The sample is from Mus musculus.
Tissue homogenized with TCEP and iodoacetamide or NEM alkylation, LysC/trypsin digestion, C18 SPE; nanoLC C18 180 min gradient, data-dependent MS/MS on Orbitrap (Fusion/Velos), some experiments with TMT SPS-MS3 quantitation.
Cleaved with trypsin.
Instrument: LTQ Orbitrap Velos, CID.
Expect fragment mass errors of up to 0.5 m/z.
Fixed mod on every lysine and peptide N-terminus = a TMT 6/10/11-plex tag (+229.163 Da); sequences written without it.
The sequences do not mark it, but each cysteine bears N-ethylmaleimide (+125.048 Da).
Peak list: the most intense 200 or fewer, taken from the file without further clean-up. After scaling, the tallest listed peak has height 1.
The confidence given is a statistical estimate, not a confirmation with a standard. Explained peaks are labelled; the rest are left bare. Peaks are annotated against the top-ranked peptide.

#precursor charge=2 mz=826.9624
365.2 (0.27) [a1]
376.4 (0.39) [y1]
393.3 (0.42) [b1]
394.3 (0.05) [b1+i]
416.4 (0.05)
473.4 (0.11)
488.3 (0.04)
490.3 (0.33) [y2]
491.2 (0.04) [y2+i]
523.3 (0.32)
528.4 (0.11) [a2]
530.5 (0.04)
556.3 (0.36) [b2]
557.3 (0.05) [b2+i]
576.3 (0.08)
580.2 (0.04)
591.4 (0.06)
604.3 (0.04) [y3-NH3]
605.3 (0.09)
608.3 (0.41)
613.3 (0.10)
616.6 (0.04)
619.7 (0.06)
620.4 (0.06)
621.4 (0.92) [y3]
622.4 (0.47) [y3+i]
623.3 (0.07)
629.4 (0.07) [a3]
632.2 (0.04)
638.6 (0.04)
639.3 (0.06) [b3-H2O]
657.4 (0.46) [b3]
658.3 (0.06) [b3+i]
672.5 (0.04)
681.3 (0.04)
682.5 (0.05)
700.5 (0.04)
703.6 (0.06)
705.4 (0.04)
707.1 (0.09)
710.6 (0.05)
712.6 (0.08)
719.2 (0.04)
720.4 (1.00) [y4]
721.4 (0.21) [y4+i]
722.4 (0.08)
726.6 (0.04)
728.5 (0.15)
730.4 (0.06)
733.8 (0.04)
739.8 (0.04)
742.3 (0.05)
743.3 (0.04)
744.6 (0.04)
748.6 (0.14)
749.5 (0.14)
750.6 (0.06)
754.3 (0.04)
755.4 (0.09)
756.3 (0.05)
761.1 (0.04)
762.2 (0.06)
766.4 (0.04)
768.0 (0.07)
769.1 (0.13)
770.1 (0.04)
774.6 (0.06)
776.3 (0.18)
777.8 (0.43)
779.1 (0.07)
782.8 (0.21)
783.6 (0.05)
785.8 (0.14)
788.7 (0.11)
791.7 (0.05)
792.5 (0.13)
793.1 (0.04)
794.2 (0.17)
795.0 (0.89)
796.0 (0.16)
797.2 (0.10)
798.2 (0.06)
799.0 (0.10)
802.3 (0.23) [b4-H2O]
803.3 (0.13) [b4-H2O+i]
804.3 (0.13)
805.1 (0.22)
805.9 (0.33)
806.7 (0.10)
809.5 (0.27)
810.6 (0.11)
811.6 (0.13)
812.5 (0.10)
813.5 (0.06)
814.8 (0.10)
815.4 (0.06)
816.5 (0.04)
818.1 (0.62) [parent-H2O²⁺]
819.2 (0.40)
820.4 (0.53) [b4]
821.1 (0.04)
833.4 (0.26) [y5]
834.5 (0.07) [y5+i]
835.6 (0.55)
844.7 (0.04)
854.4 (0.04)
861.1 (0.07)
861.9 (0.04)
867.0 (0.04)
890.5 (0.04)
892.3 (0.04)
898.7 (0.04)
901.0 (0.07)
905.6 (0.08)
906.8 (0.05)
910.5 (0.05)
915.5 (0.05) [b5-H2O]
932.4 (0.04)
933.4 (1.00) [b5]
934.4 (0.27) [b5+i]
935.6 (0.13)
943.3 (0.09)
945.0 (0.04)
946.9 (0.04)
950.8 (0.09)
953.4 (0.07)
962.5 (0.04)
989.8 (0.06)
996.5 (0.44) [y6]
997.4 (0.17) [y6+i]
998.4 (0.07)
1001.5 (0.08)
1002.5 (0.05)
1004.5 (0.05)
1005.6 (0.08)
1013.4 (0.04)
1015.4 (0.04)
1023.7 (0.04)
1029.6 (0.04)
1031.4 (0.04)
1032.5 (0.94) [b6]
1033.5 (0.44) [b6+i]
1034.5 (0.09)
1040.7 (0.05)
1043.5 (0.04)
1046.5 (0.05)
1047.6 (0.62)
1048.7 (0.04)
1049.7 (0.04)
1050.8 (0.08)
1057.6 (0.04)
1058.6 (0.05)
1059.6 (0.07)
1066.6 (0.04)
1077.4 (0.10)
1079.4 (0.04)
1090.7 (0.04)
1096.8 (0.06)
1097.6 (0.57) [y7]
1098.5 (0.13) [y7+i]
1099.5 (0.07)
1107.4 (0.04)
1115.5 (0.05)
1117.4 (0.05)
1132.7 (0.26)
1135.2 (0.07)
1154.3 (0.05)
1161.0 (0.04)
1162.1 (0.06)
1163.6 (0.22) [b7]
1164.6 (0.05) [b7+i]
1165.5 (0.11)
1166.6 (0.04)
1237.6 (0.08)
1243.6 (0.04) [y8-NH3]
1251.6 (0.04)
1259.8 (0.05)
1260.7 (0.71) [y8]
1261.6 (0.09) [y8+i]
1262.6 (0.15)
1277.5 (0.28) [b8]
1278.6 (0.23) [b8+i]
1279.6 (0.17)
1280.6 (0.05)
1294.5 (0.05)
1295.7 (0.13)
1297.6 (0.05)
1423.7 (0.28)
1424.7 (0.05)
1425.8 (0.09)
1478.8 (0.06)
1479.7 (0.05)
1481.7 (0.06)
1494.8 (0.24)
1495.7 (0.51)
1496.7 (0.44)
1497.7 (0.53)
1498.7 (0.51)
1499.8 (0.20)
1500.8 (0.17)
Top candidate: YYTYLVMNK (99%)
Modified residues: only the fixed ones; Chemical formula: C73[13C]8H123N13[15N]2O19S; Intensity explained: 43%; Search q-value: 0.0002; Protein: Complement C3 (C3, P01027); Taxon: Mus musculus; Order not fixed by the main ion series: none